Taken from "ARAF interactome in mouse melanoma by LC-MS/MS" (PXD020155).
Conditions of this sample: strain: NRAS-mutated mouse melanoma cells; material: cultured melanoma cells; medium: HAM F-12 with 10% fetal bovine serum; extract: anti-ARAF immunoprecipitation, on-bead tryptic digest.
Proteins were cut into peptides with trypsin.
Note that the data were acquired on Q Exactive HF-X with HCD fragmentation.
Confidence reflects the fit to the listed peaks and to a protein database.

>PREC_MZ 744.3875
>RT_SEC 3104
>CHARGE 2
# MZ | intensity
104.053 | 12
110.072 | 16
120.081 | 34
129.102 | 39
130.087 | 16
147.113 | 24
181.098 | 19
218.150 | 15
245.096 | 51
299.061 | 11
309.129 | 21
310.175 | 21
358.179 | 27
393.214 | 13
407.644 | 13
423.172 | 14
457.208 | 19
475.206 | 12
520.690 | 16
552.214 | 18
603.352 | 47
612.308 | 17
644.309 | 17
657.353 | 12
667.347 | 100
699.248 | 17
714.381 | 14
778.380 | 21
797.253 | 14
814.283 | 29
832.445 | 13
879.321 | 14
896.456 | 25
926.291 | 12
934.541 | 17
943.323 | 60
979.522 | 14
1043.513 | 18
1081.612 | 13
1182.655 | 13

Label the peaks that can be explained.
Imm-M: 104.053
Imm-F: 120.081
y(1)-H2O: 129.102
y(1)-NH3: 130.087
y(1): 147.113
y(2): 218.150
y(11) 2+: 657.353
y(8): 934.541
y(9): 1081.612
y(10): 1182.655

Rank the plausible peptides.
SSMTFLTRQAFAK, probability 99%